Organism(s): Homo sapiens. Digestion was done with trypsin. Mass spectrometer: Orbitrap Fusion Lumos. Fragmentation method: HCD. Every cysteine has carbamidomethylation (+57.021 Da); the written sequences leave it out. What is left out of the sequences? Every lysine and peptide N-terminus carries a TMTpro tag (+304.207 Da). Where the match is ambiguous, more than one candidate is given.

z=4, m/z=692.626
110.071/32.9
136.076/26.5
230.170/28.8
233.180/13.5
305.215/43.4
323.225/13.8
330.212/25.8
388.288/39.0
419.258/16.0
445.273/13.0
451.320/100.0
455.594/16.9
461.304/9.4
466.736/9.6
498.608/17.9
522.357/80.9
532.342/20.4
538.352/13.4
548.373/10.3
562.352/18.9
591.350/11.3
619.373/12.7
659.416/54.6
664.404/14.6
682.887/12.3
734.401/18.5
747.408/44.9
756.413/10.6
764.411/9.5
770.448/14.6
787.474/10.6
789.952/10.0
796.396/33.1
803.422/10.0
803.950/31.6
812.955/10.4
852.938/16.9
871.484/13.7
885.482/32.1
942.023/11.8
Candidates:
* NLSDS(+79.97)EKELYIQHAK 0.99
Molecular formula: C101[13C]21H199N24[15N]6O39P
Explained intensity: 72%
Protein: Transcription factor A, mitochondrial (TFAM, Q00059)
Precursor neutral mass: 2766.475 Da
Residues whose order the peaks leave open: S5-E8, Y10-I11
Marked peaks: 451.32 -> y1, 522.36 -> y2, 659.42 -> y3, 330.21 -> y3(2+), 787.47 -> y4, 419.26 -> b1, 532.34 -> b2, 619.37 -> b3, 734.40 -> b4, 796.40 -> b8(2+), 852.94 -> b9(2+), 770.45 -> y4-17, 803.42 -> b5-98, 682.89 -> b7-98(2+), 747.41 -> b8-98(2+), 803.95 -> b9-98(2+), 885.48 -> b10-98(2+), 942.02 -> b11-98(2+), 562.35 -> int. EK, 110.07 -> H immonium, 136.08 -> Y immonium, 305.22 -> whole tag